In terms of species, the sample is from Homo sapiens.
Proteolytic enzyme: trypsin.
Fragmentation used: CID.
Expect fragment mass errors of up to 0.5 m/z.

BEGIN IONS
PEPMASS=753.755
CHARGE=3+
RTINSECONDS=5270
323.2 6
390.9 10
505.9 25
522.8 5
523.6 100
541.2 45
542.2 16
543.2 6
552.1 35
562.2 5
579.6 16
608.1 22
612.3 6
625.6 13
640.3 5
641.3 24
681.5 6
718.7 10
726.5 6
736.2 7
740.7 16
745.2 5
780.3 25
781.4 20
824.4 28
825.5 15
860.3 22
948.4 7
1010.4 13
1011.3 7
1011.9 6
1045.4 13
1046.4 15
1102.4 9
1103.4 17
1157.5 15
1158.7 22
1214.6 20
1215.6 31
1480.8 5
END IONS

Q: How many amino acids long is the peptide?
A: Residues: 20.

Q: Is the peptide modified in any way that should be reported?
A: Yes. To report: a TMT 6/10/11-plex tag on the N-terminus.

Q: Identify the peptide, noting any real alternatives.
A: [TMT6plex]-AELPLAWFGPPAPAAPPTAR
Reliability: 0.99

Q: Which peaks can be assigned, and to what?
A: 523.6 y11^2+ | 541.2 y5 | 552.1 y12^2+ | 824.4 b6 | 505.9 b7^2+ | 780.3 y8 | 860.3 b15^2+ | 1214.6 b9 | 740.7 b12^2+ | 542.2 y5 iso1 | 1157.5 b8 | 825.5 b6 iso1 | 1045.4 y11 | 1010.4 b7 | 625.6 y13^2+ | 390.9 y8^2+ | 718.7 y14^2+ | 1102.4 y12 | 1011.3 b7 iso1 | 948.4 y10 | 640.3 b4

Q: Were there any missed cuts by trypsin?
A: Zero.